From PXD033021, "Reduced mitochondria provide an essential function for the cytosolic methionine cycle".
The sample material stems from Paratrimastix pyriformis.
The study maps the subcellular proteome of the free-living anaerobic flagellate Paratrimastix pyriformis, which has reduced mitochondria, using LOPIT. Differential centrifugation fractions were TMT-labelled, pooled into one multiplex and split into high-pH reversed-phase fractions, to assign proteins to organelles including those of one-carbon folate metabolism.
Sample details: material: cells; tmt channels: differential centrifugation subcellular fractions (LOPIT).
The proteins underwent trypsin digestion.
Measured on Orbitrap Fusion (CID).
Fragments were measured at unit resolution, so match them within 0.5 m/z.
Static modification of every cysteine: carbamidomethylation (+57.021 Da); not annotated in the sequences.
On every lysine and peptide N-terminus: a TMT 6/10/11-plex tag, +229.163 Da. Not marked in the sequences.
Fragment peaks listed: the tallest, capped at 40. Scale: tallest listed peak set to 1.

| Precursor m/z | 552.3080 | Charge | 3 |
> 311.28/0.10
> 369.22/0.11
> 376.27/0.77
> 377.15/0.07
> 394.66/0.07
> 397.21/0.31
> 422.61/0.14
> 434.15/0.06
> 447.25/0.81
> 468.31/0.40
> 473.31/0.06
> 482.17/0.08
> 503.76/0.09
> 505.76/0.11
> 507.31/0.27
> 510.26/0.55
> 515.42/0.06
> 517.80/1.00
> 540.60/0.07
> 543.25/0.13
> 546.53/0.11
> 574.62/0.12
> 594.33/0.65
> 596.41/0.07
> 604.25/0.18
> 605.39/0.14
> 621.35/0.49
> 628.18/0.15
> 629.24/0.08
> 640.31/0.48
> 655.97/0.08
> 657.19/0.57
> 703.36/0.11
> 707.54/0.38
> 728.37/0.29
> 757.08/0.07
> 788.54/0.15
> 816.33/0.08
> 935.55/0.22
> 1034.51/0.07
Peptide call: LEGVCFVNMK (confidence 0.99)
Modifications: only the fixed ones; Error: +2.0 ppm; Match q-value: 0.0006; Protein: non-specific serine/threonine protein kinase (PAPYR_10385, A0ABQ8UBR8); Protein positions: 874-883; Species: Paratrimastix pyriformis; Observed mass: 1653.902 Da; Stretches of unproven order: E2-C5
Peak identities:
> 311.28/0.10 y3++
> 369.22/0.11 ?
> 376.27/0.77 y1+
> 377.15/0.07 y1+ isotope
> 394.66/0.07 b5++
> 397.21/0.31 ?
> 422.61/0.14 ?
> 434.15/0.06 y5++
> 447.25/0.81 ?
> 468.31/0.40 b6++
> 473.31/0.06 ?
> 482.17/0.08 ?
> 503.76/0.09 ?
> 505.76/0.11 ?
> 507.31/0.27 y2+
> 510.26/0.55 ?
> 515.42/0.06 ?
> 517.80/1.00 b7++
> 540.60/0.07 ?
> 543.25/0.13 ?
> 546.53/0.11 prec-H2O+++
> 574.62/0.12 b8++
> 594.33/0.65 ?
> 596.41/0.07 ?
> 604.25/0.18 y3-NH3+
> 605.39/0.14 ?
> 621.35/0.49 y3+
> 628.18/0.15 ?
> 629.24/0.08 ?
> 640.31/0.48 b9++
> 655.97/0.08 ?
> 657.19/0.57 y9++
> 703.36/0.11 y4-NH3+
> 707.54/0.38 ?
> 728.37/0.29 ?
> 757.08/0.07 ?
> 788.54/0.15 b5+
> 816.33/0.08 ?
> 935.55/0.22 b6+
> 1034.51/0.07 b7+